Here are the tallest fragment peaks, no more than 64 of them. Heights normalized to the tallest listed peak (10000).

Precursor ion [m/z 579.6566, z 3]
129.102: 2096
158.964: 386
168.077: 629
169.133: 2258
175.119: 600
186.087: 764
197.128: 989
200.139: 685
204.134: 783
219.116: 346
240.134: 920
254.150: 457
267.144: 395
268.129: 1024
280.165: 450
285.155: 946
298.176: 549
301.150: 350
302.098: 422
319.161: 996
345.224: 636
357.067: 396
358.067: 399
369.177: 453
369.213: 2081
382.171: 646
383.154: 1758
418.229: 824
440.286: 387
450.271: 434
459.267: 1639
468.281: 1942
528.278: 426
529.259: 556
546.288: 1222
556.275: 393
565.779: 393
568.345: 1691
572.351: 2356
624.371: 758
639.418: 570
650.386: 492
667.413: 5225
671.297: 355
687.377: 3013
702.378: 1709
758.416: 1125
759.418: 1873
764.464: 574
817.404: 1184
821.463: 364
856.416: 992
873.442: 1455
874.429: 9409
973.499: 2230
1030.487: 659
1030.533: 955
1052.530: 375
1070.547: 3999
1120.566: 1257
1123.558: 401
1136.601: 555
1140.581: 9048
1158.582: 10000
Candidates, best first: {"AKPSLAVPVGDGVQVDGK": "99%"}
Modifications: none | Elemental formula: C76H129N21O25 | Theoretical neutral mass: 1735.9468 Da | Mass error: +0.6 ppm | Explained intensity: 48% | Backbone bonds with an ion: 11 of 17 | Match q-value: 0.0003 | Species: Candidatus Nitrosocaldus | Neutral mass: 1735.948 Da
Explained peaks: {"129.10": "y1-18", "200.14": "b2", "204.13": "y2", "254.15": "internal-PVG", "280.17": "b3-17", "285.16": "internal-GVQ", "298.18": "internal-PSL", "301.15": "y3-18", "319.16": "y3", "369.18": "internal-PVGD", "369.21": "internal-PSLA", "418.23": "y4", "468.28": "internal-PSLAV", "528.28": "y5-18", "529.26": "y5-17", "546.29": "y5", "568.35": "b6", "639.42": "a7", "650.39": "b7-17", "667.41": "b7", "702.38": "y7", "758.42": "b16-18^2", "764.46": "b8", "817.40": "y8", "856.42": "y9-18", "874.43": "y9", "973.50": "y10", "1052.53": "y11-18", "1070.55": "y11"}

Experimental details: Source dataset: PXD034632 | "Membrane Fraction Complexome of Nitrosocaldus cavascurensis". organism=Candidatus Nitrosocaldus cavascurensis. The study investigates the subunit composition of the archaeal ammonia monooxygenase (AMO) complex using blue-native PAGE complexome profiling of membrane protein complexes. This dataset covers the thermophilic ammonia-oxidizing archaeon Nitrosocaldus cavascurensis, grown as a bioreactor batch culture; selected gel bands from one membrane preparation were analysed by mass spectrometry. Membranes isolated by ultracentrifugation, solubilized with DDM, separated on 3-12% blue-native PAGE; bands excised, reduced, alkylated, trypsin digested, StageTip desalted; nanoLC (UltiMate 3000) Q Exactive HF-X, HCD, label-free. Sample conditions: material: cell membrane fraction; medium: freshwater medium with 1 mM ammonium chloride and 1 mM pyruvate; setting: bioreactor batch culture at 68 °C, pH 7.0; extract: n-dodecyl-beta-D-maltoside solubilized membrane proteins, blue-native PAGE gel bands. Protein cleavage by trypsin. Charge deconvolution was applied to those fragments whose charge was readable.